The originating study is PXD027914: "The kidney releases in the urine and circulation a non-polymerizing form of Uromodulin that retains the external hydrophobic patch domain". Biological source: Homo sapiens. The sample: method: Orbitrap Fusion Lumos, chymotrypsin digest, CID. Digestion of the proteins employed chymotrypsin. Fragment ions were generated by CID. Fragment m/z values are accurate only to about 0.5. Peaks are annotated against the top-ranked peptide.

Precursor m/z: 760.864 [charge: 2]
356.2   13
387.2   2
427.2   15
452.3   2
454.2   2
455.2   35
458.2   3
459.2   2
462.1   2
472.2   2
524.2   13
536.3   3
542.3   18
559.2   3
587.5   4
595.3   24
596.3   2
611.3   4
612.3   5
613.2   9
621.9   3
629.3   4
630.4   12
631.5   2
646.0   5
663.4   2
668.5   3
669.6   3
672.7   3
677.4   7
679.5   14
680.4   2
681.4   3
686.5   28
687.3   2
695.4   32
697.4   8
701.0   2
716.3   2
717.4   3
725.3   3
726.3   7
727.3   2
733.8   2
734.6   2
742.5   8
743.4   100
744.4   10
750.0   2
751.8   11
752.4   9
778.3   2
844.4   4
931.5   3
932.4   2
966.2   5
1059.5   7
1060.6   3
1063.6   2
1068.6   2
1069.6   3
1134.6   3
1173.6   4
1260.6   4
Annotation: 462.1 is y4, 677.4 is y6 +SQ, 1063.6 is y9 +ERT, 1134.6 is y10 +A, 458.2 is b5, 743.4 is b7 +ER, 844.4 is b8 +T, 931.5 is b9 +S, 1059.5 is b10 +Q, 1173.6 is b11 +N, 1260.6 is b12 +S, 695.4 is b13(2+) +E, 725.3 is b7-H2O, 726.3 is b7-NH3, 686.5 is b13-H2O(2+), 751.8 is prec-H2O(2+), 727.3 is b7-NH3 13C, 744.4 is b7 13C, 932.4 is b9 13C, 1060.6 is b10 13C
Peptide call: DGLTAERTSQNSEL
Match confidence: 0.99
Mods: none | Molecular formula: C60H101N19O27 | Theoretical neutral mass: 1519.7114 Da | Intensity explained: 47% | Bonds covered: 9 of 13 | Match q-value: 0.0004 | From protein: Keratin, type II cytoskeletal 2 epidermal (KRT2, P35908) | Protein's organism: Homo sapiens | Measured neutral mass: 1519.713 Da | Order taken from the database: D1-T4, E6-R7